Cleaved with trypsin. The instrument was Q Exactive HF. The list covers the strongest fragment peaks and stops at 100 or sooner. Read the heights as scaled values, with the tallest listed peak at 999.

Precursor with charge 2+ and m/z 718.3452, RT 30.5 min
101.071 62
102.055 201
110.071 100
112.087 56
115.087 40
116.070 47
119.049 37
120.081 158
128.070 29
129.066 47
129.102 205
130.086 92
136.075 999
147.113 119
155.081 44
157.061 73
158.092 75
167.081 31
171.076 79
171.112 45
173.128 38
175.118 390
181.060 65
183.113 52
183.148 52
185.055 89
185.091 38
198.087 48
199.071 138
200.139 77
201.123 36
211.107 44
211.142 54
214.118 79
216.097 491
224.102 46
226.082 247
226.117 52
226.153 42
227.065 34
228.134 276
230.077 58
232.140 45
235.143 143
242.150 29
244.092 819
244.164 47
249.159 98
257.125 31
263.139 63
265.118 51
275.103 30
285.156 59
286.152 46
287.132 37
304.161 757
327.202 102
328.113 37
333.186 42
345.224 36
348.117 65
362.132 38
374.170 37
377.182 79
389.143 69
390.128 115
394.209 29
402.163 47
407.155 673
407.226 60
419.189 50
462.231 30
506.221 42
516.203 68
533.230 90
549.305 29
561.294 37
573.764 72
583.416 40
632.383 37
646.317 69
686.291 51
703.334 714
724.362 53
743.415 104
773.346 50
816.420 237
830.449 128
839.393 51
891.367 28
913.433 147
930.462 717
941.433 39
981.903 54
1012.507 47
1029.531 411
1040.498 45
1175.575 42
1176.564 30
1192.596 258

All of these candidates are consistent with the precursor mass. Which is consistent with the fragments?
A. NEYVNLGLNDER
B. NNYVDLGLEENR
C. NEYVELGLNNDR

Answer: A
How many b and y ions match? 13 for A, 2 for B and 7 for C.

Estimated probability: 0.99
Fragment ions:
175.118: y1
304.161: y2
419.189: y3
533.230: y4
646.317: y5
703.334: y6
816.420: y7
930.462: y8
1029.531: y9
1192.596: y10
244.092: b2
407.155: b3
506.221: b4
158.092: y1-NH3
286.152: y2-H2O
287.132: y2-NH3
402.163: y3-NH3
516.203: y4-NH3
913.433: y8-NH3
1012.507: y9-NH3
1175.575: y10-NH3
226.082: b2-H2O
227.065: b2-NH3
389.143: b3-H2O
390.128: b3-NH3
773.346: b7-NH3
216.097: a2
171.112: internal LG
200.139: internal NL-CO
214.118: internal VN
228.134: internal NL
230.077: internal ND
235.143: internal YV-CO
263.139: internal YV
285.156: internal NLG
327.202: internal VNL
377.182: internal YVN
102.055: immonium E
112.087: immonium R-NH3
136.075: immonium Y